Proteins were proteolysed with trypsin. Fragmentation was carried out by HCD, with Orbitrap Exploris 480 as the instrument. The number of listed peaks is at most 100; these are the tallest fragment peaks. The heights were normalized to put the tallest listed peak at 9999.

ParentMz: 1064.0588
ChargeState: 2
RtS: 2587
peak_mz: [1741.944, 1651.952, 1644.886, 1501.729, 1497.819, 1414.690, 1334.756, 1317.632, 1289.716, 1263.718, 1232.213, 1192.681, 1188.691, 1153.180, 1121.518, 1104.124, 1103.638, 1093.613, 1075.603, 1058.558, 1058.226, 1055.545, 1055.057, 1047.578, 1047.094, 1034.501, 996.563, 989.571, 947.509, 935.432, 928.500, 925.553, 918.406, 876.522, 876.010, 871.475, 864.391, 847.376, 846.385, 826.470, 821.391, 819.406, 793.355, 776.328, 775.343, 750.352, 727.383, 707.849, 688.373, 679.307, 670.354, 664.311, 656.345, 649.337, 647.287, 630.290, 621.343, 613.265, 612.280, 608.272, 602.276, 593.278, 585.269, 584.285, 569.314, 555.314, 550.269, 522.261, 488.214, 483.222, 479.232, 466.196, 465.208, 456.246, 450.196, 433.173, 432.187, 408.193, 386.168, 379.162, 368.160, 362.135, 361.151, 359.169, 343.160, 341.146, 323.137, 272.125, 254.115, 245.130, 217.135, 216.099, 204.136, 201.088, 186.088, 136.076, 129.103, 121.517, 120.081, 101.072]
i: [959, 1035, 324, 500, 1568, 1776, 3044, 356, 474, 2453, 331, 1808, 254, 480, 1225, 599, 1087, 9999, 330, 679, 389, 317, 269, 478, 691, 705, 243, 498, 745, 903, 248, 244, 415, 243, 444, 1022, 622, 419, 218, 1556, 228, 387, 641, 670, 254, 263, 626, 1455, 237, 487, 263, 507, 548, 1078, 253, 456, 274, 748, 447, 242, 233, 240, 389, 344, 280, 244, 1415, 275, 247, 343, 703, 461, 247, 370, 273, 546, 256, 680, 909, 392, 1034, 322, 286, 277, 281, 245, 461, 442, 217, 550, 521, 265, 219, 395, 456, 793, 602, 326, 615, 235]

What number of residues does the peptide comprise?
It contains 20 residues.

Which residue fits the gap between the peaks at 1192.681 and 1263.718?
The match is alanine (A): gap 71.037, residue mass 71.037.

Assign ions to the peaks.
ion	m/z
y4	569.314
y5 +S	656.345
y6 +A	727.383
y9 +GIV	996.563
y10 +P	1093.613
y11 +V	1192.681
y12 +A	1263.718
y13 +A	1334.756
y14 +Y	1497.819
y15 +F	1644.886
y16 +P	1741.944
y16++	871.475
y17++ +N	928.500
b2 +EA	201.088
b3 +A	272.125
b4 +N	386.168
b5 +P	483.222
b6 +F	630.290
b7 +Y	793.355
b8 +A	864.391
b9 +A	935.432
b10 +V	1034.501
y1-H2O	129.103
y10-H2O	1075.603
b3-H2O	254.115
b4-H2O	368.160
b5-H2O	465.208
b5-NH3	466.196
b6-H2O	612.280
b6-NH3	613.265
b7-H2O	775.343
b7-NH3	776.328
b8-H2O	846.385
b9-NH3	918.406
prec-H2O++	1055.057
prec-NH3++	1055.545
internal AN	186.088
internal PF-CO	217.135
internal PF	245.130
internal PFY	408.193
internal PFYA	479.232
internal PFYAA	550.269
internal PFYAAV	649.337
immonium F	120.081
immonium Y	136.076

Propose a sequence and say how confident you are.
#1 EAANPFYAAVPGIVASYMKK - 99%
Likely co-fragmented peptide: GYFFLSPPVPQDFDTAEAK [z=2] - y10 1121.518, y12 1317.632, y13 1414.690, y14 1501.729